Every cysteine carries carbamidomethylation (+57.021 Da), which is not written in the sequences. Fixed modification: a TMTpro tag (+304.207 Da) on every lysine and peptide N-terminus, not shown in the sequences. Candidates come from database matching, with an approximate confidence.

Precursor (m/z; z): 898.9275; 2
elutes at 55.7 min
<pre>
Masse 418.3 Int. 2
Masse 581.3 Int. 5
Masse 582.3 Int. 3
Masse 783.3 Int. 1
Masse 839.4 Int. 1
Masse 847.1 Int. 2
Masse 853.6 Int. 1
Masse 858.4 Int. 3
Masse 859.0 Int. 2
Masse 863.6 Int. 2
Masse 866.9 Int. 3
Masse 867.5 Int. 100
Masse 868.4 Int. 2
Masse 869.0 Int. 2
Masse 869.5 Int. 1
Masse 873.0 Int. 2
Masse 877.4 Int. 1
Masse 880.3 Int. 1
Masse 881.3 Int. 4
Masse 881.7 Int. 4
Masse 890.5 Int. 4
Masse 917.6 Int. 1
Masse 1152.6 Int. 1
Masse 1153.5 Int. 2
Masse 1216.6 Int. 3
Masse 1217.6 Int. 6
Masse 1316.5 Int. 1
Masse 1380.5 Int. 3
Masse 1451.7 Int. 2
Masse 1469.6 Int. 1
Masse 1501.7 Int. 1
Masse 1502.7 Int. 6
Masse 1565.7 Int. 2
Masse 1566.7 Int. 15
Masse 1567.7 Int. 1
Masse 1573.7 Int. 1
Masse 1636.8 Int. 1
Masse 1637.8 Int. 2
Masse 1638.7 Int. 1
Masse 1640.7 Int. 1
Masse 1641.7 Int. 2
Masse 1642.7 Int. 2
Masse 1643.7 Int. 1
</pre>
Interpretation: LTNAYM[Oxidation]SDAYN[Deamidated]GR
Confidence: 45%
Alternatives: LTN[Deamidated]AYM[Oxidation]SDAYNGR [10%]; something unlisted [45%]
What each peak is for the first candidate:
* 418.3 = b1+
* 581.3 = y5+
* 867.5 = b5+
* 868.4 = b5+ iso1
* 1216.6 = b8+
* 1565.7 = b11+

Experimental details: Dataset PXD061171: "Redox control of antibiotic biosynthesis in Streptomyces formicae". Sampled organism(s): Streptomyces formicae. The sample: material: whole-cell biomass; medium: SFM agar; time: 5 days growth. Protein digestion was performed with trypsin. Fragmentation by CID; spectra measured on Orbitrap Eclipse. Fragment tolerance: 0.5 m/z.